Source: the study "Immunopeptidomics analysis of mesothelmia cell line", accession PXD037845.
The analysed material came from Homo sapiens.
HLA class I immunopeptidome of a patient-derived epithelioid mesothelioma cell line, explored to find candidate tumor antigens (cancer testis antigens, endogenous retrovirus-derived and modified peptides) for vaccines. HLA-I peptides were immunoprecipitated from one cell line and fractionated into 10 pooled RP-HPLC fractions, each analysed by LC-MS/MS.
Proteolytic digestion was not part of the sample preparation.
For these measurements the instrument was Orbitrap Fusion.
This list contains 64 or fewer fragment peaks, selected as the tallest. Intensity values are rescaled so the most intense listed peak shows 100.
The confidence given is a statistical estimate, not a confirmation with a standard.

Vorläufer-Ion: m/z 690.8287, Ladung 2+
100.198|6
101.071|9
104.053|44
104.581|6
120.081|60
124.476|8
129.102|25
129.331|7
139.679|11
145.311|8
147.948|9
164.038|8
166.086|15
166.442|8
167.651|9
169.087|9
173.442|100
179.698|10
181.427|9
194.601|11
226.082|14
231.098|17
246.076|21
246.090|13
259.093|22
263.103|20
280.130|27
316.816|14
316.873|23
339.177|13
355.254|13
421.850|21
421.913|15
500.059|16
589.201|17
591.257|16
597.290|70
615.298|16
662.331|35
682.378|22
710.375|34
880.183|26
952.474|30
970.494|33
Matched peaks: y1 +F = 166.086, y2 +N = 280.130, b2 +EE = 259.093, b5 +LKD = 615.298, b8 +IQN = 970.494, y2-17 = 263.103, b5-18 = 597.290, b6-18 = 710.375, b8-18 = 952.474, a2 = 231.098, int(NM) = 246.090, imm(Q) = 101.071, imm(M) = 104.053, imm(F) = 120.081
Candidate: EELKDIQNMNF
Match confidence: high, 99%
Competing matches: -
Modifications: none; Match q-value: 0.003; Source protein: Kinectin (KTN1, Q86UP2); Species: Homo sapiens; Precursor neutral mass: 1379.643 Da